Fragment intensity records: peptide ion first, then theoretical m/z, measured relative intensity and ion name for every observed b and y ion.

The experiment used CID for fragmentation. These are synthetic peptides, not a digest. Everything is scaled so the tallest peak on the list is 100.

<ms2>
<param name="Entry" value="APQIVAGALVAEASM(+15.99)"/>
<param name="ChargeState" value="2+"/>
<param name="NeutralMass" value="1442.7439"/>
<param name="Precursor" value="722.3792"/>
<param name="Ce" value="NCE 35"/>
<mass>253.085 297.156 324.122 410.240 453.165 509.308 524.202 580.345 623.271 637.367 708.404 736.355 807.392 821.488 864.413 920.556 935.450 991.594 1034.519 1120.636 1147.603 1191.673 1275.661 1278.705 1372.714</mass>
<RelativeIntensity>21.7 6.8 20.0 28.2 20.5 75.2 67.2 33.6 44.9 15.0 57.5 28.4 7.3 40.9 39.9 85.3 100.0 36.5 30.8 38.8 3.6 40.3 0.3 26.9 0.3</RelativeIntensity>
<assignment>"y2" "b3" "y3" "b4" "y4" "b5" "y5" "b6" "y6" "b7" "b8" "y7" "y8" "b9" "y9" "b10" "y10" "b11" "y11" "b12" "y12" "b13" "y13" "b14" "y14"</assignment>
</ms2>

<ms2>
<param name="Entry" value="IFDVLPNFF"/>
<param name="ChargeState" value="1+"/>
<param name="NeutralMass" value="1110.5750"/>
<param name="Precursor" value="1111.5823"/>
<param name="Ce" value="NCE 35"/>
<mass>313.155 376.187 427.198 475.255 524.250 588.339 637.334 685.392 736.403 799.435 851.430 946.503 998.498</mass>
<RelativeIntensity>0.4 1.6 1.4 3.4 100.0 10.5 16.1 1.5 2.2 9.0 1.9 46.5 1.0</RelativeIntensity>
<assignment>"y2" "b3" "y3" "b4" "y4" "b5" "y5" "b6" "y6" "b7" "y7" "b8" "y8"</assignment>
</ms2>

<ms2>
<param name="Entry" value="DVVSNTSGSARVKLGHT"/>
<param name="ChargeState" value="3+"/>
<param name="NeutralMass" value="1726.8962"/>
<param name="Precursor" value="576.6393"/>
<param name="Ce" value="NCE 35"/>
<mass>214.119 215.103 257.124 278.166 314.146 314.171 327.700 401.203 405.751 427.230 441.269 484.785 513.296 515.246 537.762 555.325 556.812 587.297 607.336 616.294 651.344 654.393 664.357 703.326 707.873 707.886 736.397 757.408 760.347 804.926 806.942 810.494 847.379 881.532 918.416 968.564 1025.585 1074.517 1112.617 1173.586 1301.681</mass>
<RelativeIntensity>0.3 14.9 0.2 0.1 7.0 7.0 0.1 2.1 0.2 1.1 0.7 1.4 3.6 0.8 1.9 1.5 5.4 0.2 7.8 1.2 0.6 0.5 12.0 0.6 67.3 67.3 0.2 100.0 0.3 3.6 0.5 0.1 0.1 0.1 0.1 0.1 0.1 0.1 0.1 0.1 0.1</RelativeIntensity>
<assignment>"y4^2+" "b2" "y2" "y5^2+" "y3" "b3" "y6^2+" "b4" "y7^2+" "y4" "y8^2+" "y9^2+" "y10^2+" "b5" "b11^2+" "y5" "y11^2+" "b12^2+" "y12^2+" "b6" "b13^2+" "y6" "y13^2+" "b7" "y14^2+" "b14^2+" "b15^2+" "y15^2+" "b8" "b16^2+" "y16^2+" "y7" "b9" "y8" "b10" "y9" "y10" "b11" "y11" "b12" "b13"</assignment>
</ms2>

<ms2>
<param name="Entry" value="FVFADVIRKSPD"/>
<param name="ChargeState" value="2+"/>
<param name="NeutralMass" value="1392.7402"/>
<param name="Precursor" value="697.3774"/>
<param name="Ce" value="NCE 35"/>
<mass>231.098 247.144 318.130 358.208 394.213 407.743 446.225 465.250 465.256 500.775 538.816 574.309 580.277 582.332 602.326 623.843 630.859 679.345 715.410 792.429 814.478 929.505 948.530 1000.542 1076.625 1147.611 1163.657 1246.679 1260.710</mass>
<RelativeIntensity>24.0 13.7 15.5 0.3 8.3 4.1 5.4 6.0 6.0 7.7 3.5 100.0 11.5 44.9 14.2 8.5 25.2 31.5 18.6 2.2 26.8 26.7 11.8 16.9 39.6 28.8 33.7 0.2 0.2</RelativeIntensity>
<assignment>"y2" "b2" "y3" "y6^2+" "b3" "y7^2+" "y4" "b4" "y8^2+" "y9^2+" "b9^2+" "y10^2+" "b5" "b10^2+" "y5" "y11^2+" "b11^2+" "b6" "y6" "b7" "y7" "y8" "b8" "y9" "b9" "y10" "b10" "y11" "b11"</assignment>
</ms2>

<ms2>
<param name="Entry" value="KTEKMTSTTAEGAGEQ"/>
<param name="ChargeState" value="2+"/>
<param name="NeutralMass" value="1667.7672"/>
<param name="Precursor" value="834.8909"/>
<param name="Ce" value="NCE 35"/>
<mass>276.119 333.140 359.193 404.178 454.231 461.199 487.287 590.242 618.328 633.306 655.798 661.279 668.824 697.335 719.376 720.320 761.856 762.326 770.843 806.408 863.374 907.455 950.406 1008.503 1051.454 1079.540 1182.494 1208.583 1265.604 1310.589 1336.641 1393.663 1439.632 1522.705 1540.680</mass>
<RelativeIntensity>1.2 5.8 5.0 3.4 2.5 23.0 11.4 15.9 10.2 5.4 1.1 17.6 10.7 5.7 19.1 9.5 100.0 100.0 11.8 16.0 6.1 27.6 14.8 21.1 10.0 38.5 6.0 76.1 12.1 11.1 36.3 12.0 4.2 17.8 9.6</RelativeIntensity>
<assignment>"y2" "y3" "b3" "y4" "b8^2+" "y5" "b4" "y6" "b5" "b12^2+" "y13^2+" "y7" "b13^2+" "b14^2+" "b6" "y14^2+" "b15^2+" "y8" "y15^2+" "b7" "y9" "b8" "y10" "b9" "y11" "b10" "y12" "b11" "b12" "y13" "b13" "b14" "y14" "b15" "y15"</assignment>
</ms2>